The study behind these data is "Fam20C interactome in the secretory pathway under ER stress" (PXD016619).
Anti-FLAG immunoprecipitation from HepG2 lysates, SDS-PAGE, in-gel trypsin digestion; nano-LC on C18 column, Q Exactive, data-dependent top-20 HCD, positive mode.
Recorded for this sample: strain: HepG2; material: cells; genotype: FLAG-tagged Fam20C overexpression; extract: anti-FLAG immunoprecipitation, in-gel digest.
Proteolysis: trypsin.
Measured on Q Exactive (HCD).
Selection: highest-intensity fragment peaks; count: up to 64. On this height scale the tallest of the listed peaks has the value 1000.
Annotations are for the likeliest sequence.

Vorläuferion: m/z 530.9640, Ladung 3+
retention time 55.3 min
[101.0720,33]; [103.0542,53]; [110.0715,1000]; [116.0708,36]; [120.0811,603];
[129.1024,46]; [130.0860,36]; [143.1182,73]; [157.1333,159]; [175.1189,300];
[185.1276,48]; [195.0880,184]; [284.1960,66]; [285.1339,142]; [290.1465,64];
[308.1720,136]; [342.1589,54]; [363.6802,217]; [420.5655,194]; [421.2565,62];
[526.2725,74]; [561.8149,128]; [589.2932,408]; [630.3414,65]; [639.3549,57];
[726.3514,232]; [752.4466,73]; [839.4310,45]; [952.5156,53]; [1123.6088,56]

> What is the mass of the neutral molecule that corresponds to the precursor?
Neutral mass: 1589.870 Da; formula: (m/z − 1.00728) × 3.

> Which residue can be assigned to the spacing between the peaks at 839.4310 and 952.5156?
The separation is 113.0846, consistent with leucine or isoleucine (L/I) at residue mass 113.0841.

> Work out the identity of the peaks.
175.1189: y1
290.1465: y2
589.2932: y5
726.3514: y6
363.6802: y6++
839.4310: y7
952.5156: y8
561.8149: y10++
630.3414: y11++
420.5655: y11+++
185.1276: b2
526.2725: b5
639.3549: b6
752.4466: b7
157.1333: a2
195.0880: int(HG)
284.1960: int(GIL)
285.1339: int(FH)
308.1720: int(HGI)
421.2565: int(HGIL)
110.0715: imm(H)
120.0811: imm(F)

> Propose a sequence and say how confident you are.
1) LAFHGILLHGLEDR: high, 99%